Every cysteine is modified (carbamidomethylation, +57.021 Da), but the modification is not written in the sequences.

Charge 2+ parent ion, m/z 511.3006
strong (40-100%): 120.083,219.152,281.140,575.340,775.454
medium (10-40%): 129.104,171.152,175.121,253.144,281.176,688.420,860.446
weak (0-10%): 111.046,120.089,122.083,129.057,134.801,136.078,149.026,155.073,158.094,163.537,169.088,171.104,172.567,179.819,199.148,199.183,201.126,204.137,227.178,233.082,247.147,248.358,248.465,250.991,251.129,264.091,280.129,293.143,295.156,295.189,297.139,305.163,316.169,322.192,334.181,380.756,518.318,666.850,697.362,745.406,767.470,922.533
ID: VFSIGPVFR (prob. 0.90)
Mods: none
Matched intensity: 51%
Cleavages seen: 7 of 8
Stretches of unproven order: P6-V7
Fragment assignments: 175.121: y_1+; 322.192: y_2+; 518.318: y_4+; 575.340: y_5+; 688.420: y_6+; 775.454: y_7+; 922.533: y_8+; 247.147: b_2+; 334.181: b_3+; 158.094: y_1-NH3+; 305.163: y_2-NH3+; 316.169: b_3-H2O+; 219.152: a_2+; 201.126: SI internal; 120.083: immonium F

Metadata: Biological source: Homo sapiens. Dissociation method: HCD.